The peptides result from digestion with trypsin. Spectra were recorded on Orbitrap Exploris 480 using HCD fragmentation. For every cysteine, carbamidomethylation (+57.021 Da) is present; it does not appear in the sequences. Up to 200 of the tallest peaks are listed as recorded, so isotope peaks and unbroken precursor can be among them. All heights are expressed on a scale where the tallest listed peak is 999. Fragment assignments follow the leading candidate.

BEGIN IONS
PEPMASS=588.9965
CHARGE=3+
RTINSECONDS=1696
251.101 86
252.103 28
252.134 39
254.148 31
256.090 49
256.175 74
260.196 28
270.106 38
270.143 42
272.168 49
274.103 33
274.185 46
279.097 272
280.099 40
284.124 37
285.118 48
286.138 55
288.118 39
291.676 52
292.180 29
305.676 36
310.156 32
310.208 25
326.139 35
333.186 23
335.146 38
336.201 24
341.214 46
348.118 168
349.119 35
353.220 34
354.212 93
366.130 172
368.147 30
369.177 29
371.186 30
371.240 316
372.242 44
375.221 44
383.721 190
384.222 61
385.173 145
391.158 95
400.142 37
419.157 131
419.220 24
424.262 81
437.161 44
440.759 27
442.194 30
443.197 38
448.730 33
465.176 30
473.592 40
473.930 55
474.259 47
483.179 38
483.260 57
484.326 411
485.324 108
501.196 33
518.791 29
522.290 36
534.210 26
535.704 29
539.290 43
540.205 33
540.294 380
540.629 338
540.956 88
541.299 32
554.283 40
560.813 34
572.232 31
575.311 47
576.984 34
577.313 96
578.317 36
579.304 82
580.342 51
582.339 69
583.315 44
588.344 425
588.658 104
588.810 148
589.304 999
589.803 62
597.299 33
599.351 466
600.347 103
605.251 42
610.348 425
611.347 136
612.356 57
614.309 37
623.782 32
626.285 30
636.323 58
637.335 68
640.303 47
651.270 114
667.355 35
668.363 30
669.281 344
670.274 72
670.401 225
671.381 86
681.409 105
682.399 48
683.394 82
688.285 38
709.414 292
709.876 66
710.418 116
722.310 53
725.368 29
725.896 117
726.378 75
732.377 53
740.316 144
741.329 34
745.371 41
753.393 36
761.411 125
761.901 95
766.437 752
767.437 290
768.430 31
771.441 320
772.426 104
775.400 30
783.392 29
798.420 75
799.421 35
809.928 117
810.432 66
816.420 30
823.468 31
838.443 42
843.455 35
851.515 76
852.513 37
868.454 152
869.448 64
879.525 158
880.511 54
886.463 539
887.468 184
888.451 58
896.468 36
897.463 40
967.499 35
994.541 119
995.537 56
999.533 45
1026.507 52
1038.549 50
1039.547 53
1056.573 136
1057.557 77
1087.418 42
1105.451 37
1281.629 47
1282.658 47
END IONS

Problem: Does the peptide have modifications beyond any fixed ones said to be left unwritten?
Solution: Nope.

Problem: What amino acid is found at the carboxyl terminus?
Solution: Arginine (R)

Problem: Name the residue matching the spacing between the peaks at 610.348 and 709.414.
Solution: The gap is 99.066, which matches valine (V), residue mass 99.068.

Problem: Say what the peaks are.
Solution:
| m/z | ion |
|---|---|
| 274.19 | y2 +VR |
| 371.24 | y3 +P |
| 484.33 | y4 +L |
| 599.35 | y5 +D |
| 670.40 | y6 +A |
| 771.44 | y7 +T |
| 886.46 | y8 +D |
| 999.53 | y9 +I |
| 1056.57 | y10 +G |
| 256.18 | b2 +VR |
| 424.26 | b4 +PA |
| 610.35 | b5 +W |
| 305.68 | b5 2+ |
| 709.41 | b6 +V |
| 766.44 | b7 +G |
| 383.72 | b7 2+ |
| 879.53 | b8 +I |
| 994.54 | b9 +D |
| 354.21 | y3-NH3 |
| 868.45 | y8-H2O |
| 1038.55 | y10-H2O |
| 1039.55 | y10-NH3 |
| 336.20 | b3-NH3 |
| 539.29 | b10-H2O 2+ |
| 575.31 | b11-NH3 2+ |
| 583.32 | precursor-NH3 3+ |
| 270.11 | int DTA-H2O |
| 286.14 | int GID |
| 288.12 | int DTA |
| 372.24 | y3 isotope |
| 384.22 | b7 2+ isotope |
| 611.35 | b5 isotope |
| 710.42 | b6 isotope |
| 767.44 | b7 isotope |
| 887.47 | y8 isotope |
| 995.54 | b9 isotope |

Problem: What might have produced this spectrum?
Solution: VRPAWVGIDTADLPVR
How sure: 99%
Other possibilities: none in contention

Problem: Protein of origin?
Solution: PDZ domain-containing protein (HNV28_03075, A0A7Y4MPG4), residues 253 to 268.

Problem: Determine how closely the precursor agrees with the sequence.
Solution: Calculated m/z 588.9967 implies an error of -0.3 ppm.

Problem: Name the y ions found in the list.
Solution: y2, y3, y4, y5, y6, y7, y8, y9 and y10.

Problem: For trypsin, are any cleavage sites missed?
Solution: Missed sites: 0.